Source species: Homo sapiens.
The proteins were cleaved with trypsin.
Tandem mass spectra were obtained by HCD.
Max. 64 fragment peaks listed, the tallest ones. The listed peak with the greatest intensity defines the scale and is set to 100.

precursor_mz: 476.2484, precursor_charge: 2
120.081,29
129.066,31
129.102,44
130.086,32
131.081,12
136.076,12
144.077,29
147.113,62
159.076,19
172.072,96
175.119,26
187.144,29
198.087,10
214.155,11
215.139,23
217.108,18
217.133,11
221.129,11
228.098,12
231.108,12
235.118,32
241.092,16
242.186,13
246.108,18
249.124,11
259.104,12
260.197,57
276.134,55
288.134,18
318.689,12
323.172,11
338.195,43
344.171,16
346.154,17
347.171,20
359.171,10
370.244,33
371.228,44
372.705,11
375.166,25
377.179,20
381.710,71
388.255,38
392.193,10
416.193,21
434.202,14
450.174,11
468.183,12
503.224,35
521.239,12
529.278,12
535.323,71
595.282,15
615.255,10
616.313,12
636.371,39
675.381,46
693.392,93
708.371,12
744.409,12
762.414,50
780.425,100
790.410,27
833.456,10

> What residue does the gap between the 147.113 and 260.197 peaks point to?
The gap is 113.084, which matches leucine or isoleucine (L/I), residue mass 113.084.

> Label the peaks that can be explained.
imm F = 120.081, y1-H2O = 129.102, y1-NH3 = 130.086, internal-AS-CO = 131.081, a2 = 144.077, y1 = 147.113, internal-AS = 159.076, b2 = 172.072, internal-TF-CO = 221.129, internal-SGT-H2O = 228.098, a3 = 231.108, b3-H2O = 241.092, y2-H2O = 242.186, internal-SGT = 246.108, internal-TF = 249.124, b3 = 259.104, y2 = 260.197, internal-FQ = 276.134, y5++ = 318.689, y6-H2O++ = 338.195, internal-TFQ-H2O = 359.171, y3-H2O = 370.244, y3-NH3 = 371.228, internal-TFQ = 377.179, y7-H2O++ = 381.710, y3 = 388.255, internal-GTFQ = 434.202, y4 = 535.323, y5 = 636.371, y6-H2O = 675.381, y6 = 693.392, y7-H2O = 762.414, y7 = 780.425, y8-H2O = 833.456

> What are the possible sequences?
1. [+43.0058]-GASGTFQLK (almost certain)

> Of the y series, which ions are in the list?
y1, y2, y3, y4, y5, y6 and y7.